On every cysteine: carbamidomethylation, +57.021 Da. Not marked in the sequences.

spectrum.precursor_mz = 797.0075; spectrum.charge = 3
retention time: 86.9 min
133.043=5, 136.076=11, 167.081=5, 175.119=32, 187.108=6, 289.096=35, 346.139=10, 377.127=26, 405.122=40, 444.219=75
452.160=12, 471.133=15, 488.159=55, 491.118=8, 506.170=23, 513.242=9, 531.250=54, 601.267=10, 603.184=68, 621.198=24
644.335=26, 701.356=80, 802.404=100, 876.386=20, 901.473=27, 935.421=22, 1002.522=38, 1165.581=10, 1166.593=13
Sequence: CN(-17.03)FTDVSECQYTVTGLSPGDR (moderate)
Observed mass: 2388.001 Da
Peak labels:
mz,ion
175.119,y1
444.219,y4
531.250,y5
644.335,y6
701.356,y7
802.404,y8
901.473,y9
1002.522,y10
1165.581,y11
405.122,b3
506.170,b4
621.198,b5
513.242,y5-H2O
488.159,b4-H2O
603.184,b5-H2O
133.043,a1
377.127,a3
187.108,internal VS
289.096,internal CQ
346.139,internal N(-17.03)FT
452.160,internal CQY
136.076,imm. Y
1166.593,y11 iso1

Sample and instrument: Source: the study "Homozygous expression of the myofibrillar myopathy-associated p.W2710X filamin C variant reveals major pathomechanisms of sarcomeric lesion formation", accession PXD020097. This sample is of Mus musculus origin. Protease: trypsin. The instrument used was Q Exactive.